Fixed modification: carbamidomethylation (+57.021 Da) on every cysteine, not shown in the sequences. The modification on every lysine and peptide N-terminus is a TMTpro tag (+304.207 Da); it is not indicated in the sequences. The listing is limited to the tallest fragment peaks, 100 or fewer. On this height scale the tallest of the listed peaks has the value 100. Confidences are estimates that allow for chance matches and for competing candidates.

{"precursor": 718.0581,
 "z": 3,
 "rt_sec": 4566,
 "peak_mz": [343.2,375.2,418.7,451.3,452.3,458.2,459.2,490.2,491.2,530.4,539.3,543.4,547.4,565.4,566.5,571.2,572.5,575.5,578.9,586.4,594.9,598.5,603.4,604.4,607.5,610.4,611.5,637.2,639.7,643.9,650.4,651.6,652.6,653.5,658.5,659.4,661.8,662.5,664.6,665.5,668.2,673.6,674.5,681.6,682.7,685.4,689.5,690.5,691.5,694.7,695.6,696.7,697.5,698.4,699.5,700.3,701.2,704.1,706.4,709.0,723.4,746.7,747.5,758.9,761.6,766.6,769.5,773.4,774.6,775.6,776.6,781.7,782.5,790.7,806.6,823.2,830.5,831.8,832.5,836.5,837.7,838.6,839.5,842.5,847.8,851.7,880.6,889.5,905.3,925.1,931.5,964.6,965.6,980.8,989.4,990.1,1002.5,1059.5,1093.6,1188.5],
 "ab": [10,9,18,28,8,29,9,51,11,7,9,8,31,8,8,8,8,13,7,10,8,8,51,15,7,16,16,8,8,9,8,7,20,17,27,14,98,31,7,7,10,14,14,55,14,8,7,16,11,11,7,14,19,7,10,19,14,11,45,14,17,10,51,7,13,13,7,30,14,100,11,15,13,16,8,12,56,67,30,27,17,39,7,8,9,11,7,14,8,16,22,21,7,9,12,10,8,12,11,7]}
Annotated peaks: 375.2 is y3, 490.2 is y4, 491.2 is y4+i, 530.4 is y10^2, 539.3 is b2, 594.9 is y11^2, 603.4 is y5, 604.4 is y5+i, 610.4 is b3, 661.8 is b9^2, 681.6 is b10-H2O^2, 690.5 is b10^2, 723.4 is b4, 773.4 is y7, 774.6 is y7+i, 775.6 is b12^2, 830.5 is y8, 831.8 is b13^2, 836.5 is b5, 837.7 is b5+i, 925.1 is b15^2, 931.5 is y9, 964.6 is b6, 965.6 is b6+i, 1059.5 is y10, 1093.6 is b7, 1188.5 is y11
Best candidate: AYALLQEQTGGIIDAER
Conf.: secure
PTMs: only the fixed ones | Calculated monoisotopic mass: 2151.1496 Da | Error: +1.3 ppm | Explained intensity: 43% | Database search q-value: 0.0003 | Species: Homo sapiens | Residues whose order the peaks leave open: A1-Y2, G11-I12, E16-R17

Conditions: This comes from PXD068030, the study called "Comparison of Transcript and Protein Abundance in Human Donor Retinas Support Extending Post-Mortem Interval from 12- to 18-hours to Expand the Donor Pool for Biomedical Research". The sample material stems from Homo sapiens. Experimental condition: material: retina (macular punch inferior to fovea); mixed in multiplex: post-mortem interval 12 h and 18 h, 7 donors; fraction: high pH fraction 23% acetonitrile. Digestion: trypsin. The peptide ions were fragmented by CID; the mass spectrometer was Orbitrap Eclipse. MS2 resolution: low (0.5 m/z tolerance).